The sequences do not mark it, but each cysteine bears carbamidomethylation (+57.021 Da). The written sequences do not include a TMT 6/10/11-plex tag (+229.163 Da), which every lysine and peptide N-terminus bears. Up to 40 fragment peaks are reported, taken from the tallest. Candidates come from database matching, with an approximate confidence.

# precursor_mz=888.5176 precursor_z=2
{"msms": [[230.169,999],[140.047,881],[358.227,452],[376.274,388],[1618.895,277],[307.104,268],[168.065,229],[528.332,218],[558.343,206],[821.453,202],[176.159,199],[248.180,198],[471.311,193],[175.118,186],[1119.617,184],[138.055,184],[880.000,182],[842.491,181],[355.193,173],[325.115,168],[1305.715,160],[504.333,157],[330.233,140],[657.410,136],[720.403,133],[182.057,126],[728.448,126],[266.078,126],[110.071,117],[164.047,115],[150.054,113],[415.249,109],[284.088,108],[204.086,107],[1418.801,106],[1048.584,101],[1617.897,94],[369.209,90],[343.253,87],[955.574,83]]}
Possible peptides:
* QISVANITSEQK - confident, 99%
Mods: only the fixed ones
Monoisotopic mass: 1775.0195 Da
Explained intensity: 50%
From protein: RNA-binding protein 26 (NEMVEDRAFT_v1g242612, A7S3I5)
Protein positions: 856-867
Measured neutral mass: 1775.021 Da
Stretches of unproven order: S9-E10
Assignments:
230.17  tag ion
358.23  b1
376.27  y1
558.34  b3
821.45  y5
471.31  b2
1119.62  y8
880.00  precursor-NH3^2+
842.49  b6
1305.72  y10
504.33  y2
330.23  a1
657.41  b4
720.40  y4
728.45  b5
1418.80  y11
1048.58  y7
955.57  b7

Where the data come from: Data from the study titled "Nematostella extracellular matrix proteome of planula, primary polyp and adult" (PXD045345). Sample species: Nematostella vectensis. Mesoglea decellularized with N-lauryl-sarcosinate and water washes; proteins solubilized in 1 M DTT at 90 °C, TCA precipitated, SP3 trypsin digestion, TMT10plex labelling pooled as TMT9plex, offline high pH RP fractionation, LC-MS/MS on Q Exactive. Sample details: material: decellularized mesoglea (extracellular matrix). Digestion of the proteins employed trypsin. Mass spectrometer: Q Exactive.